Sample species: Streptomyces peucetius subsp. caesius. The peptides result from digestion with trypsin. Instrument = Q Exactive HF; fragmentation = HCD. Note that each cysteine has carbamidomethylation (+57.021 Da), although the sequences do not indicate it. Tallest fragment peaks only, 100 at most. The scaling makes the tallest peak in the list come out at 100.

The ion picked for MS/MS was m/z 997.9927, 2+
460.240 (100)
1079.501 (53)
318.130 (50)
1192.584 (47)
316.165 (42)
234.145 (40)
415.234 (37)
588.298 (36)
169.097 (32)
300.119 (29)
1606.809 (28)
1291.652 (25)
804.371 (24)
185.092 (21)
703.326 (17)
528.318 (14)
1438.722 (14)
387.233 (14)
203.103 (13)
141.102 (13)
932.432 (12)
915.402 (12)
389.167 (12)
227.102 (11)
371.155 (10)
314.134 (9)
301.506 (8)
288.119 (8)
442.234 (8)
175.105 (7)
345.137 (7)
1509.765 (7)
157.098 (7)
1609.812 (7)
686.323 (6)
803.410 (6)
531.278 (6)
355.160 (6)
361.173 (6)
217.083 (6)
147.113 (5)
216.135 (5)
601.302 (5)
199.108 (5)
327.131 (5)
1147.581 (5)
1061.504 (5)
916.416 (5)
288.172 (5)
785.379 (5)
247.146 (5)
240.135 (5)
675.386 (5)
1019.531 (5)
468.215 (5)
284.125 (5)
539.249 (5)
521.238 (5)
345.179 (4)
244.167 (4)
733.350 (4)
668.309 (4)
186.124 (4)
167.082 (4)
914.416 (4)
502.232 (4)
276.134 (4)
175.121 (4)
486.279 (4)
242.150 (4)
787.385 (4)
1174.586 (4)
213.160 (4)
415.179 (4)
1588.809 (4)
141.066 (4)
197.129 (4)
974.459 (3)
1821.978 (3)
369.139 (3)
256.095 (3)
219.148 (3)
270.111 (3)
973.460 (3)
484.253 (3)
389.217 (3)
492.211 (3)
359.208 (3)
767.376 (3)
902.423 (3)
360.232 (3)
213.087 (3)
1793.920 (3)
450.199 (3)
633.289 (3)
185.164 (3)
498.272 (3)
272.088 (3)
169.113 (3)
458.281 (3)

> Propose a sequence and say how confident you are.
1) TTDAPAFVIFQTDGAPESK (99%)

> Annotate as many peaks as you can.
147.113 -> y1 +K; 234.145 -> y2 +S; 460.240 -> y4 +PE; 531.278 -> y5 +A; 588.298 -> y6 +G; 703.326 -> y7 +D; 804.371 -> y8 +T; 932.432 -> y9 +Q; 1079.501 -> y10 +F; 1192.584 -> y11 +I; 1291.652 -> y12 +V; 1438.722 -> y13 +F; 1509.765 -> y14 +A; 1606.809 -> y15 +P; 203.103 -> b2 +TT; 318.130 -> b3 +D; 389.167 -> b4 +A; 216.135 -> y2-H2O; 345.179 -> y3-H2O; 442.234 -> y4-H2O; 914.416 -> y9-H2O; 915.402 -> y9-NH3; 1588.809 -> y15-H2O; 185.092 -> b2-H2O; 300.119 -> b3-H2O; 371.155 -> b4-H2O; 539.249 -> b6-H2O; 785.379 -> b8-H2O; 1174.586 -> b11-NH3; 175.105 -> a2; 361.173 -> a4; 141.102 -> internal AP-CO; 169.097 -> internal AP; 185.164 -> internal VI-CO; 199.108 -> internal PE-CO; 213.160 -> internal VI; 217.083 -> internal TD; 219.148 -> internal FV-CO; 227.102 -> internal PE; 240.135 -> internal APA; 247.146 -> internal FV; 270.111 -> internal TDA-H2O; 276.134 -> internal FQ; 284.125 -> internal DAP; 288.119 -> internal TDA; 314.134 -> internal PES; 316.165 -> internal PAF; 355.160 -> internal DAPA; 389.217 -> internal IFQ; 415.234 -> internal PAFV; 492.211 -> internal FQTD; 528.318 -> internal PAFVI; 675.386 -> internal PAFVIF

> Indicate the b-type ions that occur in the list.
b2, b3 and b4.